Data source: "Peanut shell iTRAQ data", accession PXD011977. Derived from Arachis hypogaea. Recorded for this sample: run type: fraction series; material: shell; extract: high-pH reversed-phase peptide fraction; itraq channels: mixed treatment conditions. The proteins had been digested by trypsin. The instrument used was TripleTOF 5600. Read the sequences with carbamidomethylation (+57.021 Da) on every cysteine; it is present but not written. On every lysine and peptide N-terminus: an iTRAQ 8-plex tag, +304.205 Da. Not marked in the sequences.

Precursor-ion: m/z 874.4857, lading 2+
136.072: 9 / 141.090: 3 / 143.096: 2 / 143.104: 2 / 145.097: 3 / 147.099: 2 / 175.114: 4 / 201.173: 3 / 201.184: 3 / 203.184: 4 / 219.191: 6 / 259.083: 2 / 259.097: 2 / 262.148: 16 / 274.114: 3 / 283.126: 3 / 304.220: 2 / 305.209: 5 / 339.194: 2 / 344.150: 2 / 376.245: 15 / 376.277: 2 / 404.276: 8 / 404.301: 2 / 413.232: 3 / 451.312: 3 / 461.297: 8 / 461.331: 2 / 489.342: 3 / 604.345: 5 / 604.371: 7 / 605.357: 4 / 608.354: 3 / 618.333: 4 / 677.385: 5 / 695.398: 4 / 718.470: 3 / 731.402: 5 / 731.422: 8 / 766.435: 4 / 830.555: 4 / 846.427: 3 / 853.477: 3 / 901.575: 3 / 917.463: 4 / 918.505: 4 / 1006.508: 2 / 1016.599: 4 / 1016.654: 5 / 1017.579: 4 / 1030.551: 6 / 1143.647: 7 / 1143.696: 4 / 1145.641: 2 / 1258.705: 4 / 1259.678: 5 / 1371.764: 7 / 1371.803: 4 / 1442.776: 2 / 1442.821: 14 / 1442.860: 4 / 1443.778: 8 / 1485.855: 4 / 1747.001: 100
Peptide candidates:
1) ALDILADILQN(+0.98)SR as its M+1 isotope, probability 35%
2) ALDILADILQ(+0.98)NSR as its M+1 isotope, probability 10%
Ions assigned under the best match:
mz,ion
262.15,y2 +SR
618.33,y5 +LQN(+0.98)
731.40,y6 +I
846.43,y7 +D
917.46,y8 +A
1030.55,y9 +L
1143.65,y10 +I
1371.76,y12 +LD
376.25,b1 +A
489.34,b2 +L
604.37,b3 +D
901.58,b6 +ILA
1016.60,b7 +D
1485.86,b11
677.39,y12-H2O²⁺
461.33,a2
1747.00,p